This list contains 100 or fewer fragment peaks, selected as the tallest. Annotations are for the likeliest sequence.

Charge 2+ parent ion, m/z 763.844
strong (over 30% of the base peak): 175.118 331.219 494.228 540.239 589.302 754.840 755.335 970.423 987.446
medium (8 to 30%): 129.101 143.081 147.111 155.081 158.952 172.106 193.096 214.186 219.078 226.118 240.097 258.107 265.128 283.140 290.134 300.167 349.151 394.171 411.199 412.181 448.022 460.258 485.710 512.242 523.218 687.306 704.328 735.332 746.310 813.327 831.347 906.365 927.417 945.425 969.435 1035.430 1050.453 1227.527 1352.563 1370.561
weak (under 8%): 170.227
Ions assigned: {"y(1) +R": 175.118, "y(2) +R": 331.219, "y(3) +E": 460.258, "y(4) +E": 589.302, "y(5) +D": 704.328, "y(8) +PGE": 987.446, "y(8)++": 494.228, "y(12)++": 735.332, "b(2) +GP": 155.081, "b(3) +Q": 283.140, "b(4) +Q": 411.199, "b(5) +E": 540.239, "b(12)": 1352.563, "y(5)-NH3": 687.306, "y(8)-H2O": 969.435, "y(8)-NH3": 970.423, "y(8)-NH3++": 485.710, "y(10)-NH3": 1227.527, "b(3)-H2O": 265.128, "b(4)-NH3": 394.171, "b(5)-NH3": 523.218, "a(5)": 512.242, "p-H2O++": 754.840, "p-NH3++": 755.335, "int(PQ)": 226.118, "int(QE-H2O)": 240.097, "int(QE)": 258.107, "int(QEPG)": 412.181}
Matches:
* GPQQEPGEDEERR | high
Chemical formula: C60H95N21O26 | Explained intensity: 74% | Source protein: Chloride intracellular channel protein 6 (CLIC6, Q96NY7) | Order taken from the database: P6-E8

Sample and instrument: In terms of species, the sample is from Homo sapiens. The sample: material: retinal pigment epithelium, organelle-enriched fraction; clinical group: no AMD (Minnesota Grading System stage 1). Enzyme used for proteolysis: trypsin. Acquired on Orbitrap Fusion Lumos.